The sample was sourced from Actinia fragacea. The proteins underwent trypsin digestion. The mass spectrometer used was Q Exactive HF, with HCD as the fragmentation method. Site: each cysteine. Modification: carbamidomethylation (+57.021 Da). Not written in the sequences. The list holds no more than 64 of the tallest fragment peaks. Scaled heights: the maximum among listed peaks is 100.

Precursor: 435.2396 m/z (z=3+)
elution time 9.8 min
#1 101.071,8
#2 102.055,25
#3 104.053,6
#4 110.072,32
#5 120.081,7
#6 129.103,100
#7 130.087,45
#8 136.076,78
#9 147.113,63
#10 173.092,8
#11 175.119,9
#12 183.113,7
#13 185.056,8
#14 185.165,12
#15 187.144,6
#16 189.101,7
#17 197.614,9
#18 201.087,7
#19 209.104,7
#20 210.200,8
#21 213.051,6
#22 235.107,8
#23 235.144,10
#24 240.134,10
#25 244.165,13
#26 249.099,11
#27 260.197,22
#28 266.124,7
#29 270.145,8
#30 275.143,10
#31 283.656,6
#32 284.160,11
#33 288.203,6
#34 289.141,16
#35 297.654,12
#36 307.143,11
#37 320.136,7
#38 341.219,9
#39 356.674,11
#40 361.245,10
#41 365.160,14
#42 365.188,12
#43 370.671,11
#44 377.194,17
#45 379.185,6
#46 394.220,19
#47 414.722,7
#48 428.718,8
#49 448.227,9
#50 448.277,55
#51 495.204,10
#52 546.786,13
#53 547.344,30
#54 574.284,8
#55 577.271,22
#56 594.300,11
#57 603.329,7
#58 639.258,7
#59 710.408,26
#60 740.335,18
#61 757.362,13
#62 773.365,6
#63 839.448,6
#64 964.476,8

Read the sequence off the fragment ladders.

Neutral precursor mass: 1302.697 Da, from m/z 435.2396 at charge 3+.

In the y series, reading runs from the C-terminus and begins at water plus a proton (19.018):
y1 147.113: +128.095 = K
y2 260.197: +113.084 = L/I
y3 361.245: +101.048 = T
y4 448.277: +87.032 = S
y5 547.344: +99.067 = V
y6 710.408: +163.064 = Y
y7 839.448: +129.040 = E
MH+ - last y ion: 464.26 = residues left unassigned

We read the b series from the N-terminus, starting from a proton (1.007):
b? 394.220: +393.213 = residues left unassigned
b? 594.300: +200.080 = a gap that could be A + E
b? 757.362: +163.062 = Y

Given the precursor mass, the b ion at 394.220 and the y ion at 839.448 break bonds that are 71.04 apart: A

What the steps support is [gap 393.213]AEYVSTLK; they leave the rest open. Any L could be I.

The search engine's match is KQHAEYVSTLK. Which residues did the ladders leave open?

KQH weighs 393.212, for the gap of 393.213.
The peptide's calculated mass is 1302.693 Da.

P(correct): 0.99
Assigned peaks: 147.113 (y1 +K) | 260.197 (y2 +L) | 361.245 (y3 +T) | 448.277 (y4 +S) | 547.344 (y5 +V) | 710.408 (y6 +Y) | 839.448 (y7 +E) | 394.220 (b3 +KQH) | 197.614 (b3 2+) | 594.300 (b5 +AE) | 297.654 (b5 2+) | 757.362 (b6 +Y) | 379.185 (b6 2+) | 428.718 (b7 2+ +V) | 129.103 (y1-H2O) | 130.087 (y1-NH3) | 240.134 (b2-NH3) | 377.194 (b3-NH3) | 189.101 (b3-NH3 2+) | 448.227 (b4-NH3) | 577.271 (b5-NH3) | 289.141 (b5-NH3 2+) | 740.335 (b6-NH3) | 370.671 (b6-NH3 2+) | 173.092 (internal-AE-CO) | 201.087 (internal-AE) | 209.104 (internal-HA) | 266.124 (internal-QH) | 101.071 (Q immonium) | 102.055 (E immonium) | 110.072 (H immonium) | 136.076 (Y immonium)